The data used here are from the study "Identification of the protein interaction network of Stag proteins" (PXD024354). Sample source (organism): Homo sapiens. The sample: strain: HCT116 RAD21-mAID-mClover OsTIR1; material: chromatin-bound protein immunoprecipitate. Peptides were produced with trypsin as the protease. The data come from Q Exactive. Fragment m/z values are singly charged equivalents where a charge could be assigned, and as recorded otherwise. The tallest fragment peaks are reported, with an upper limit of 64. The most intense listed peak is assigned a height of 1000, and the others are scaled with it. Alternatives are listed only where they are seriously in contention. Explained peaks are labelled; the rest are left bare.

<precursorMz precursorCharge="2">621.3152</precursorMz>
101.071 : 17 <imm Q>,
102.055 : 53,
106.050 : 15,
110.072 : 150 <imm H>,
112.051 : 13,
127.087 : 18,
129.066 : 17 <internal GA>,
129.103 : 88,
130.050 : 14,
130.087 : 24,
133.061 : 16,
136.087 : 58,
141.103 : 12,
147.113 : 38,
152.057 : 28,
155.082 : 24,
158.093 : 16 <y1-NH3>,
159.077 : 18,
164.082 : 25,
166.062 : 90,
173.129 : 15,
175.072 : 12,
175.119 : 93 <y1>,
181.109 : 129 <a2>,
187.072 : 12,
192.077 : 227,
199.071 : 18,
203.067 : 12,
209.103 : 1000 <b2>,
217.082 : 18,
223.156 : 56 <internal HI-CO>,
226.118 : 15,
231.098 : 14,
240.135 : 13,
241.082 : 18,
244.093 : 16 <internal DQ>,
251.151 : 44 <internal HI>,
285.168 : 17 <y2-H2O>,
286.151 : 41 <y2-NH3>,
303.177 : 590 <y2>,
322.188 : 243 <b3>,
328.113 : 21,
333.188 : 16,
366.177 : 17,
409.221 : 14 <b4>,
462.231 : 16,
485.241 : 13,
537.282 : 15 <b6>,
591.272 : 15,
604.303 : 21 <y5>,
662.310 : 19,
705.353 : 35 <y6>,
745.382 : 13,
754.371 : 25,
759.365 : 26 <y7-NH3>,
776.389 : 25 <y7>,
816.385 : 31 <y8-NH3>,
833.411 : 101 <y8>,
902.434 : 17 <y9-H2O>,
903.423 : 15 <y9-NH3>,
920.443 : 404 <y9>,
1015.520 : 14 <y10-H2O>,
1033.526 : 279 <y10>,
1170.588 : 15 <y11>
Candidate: AHISGATSVDQR
Reliability: high
Mods: none
Elemental formula: C50H84N18O19
Mass error: -0.1 ppm
Explained intensity: 76%
Bonds covered: 9 of 11
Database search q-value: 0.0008
Protein match: Nucleolar RNA helicase 2 (DDX21, Q9NR30)
Species: Homo sapiens
Stretches of unproven order: S8-D10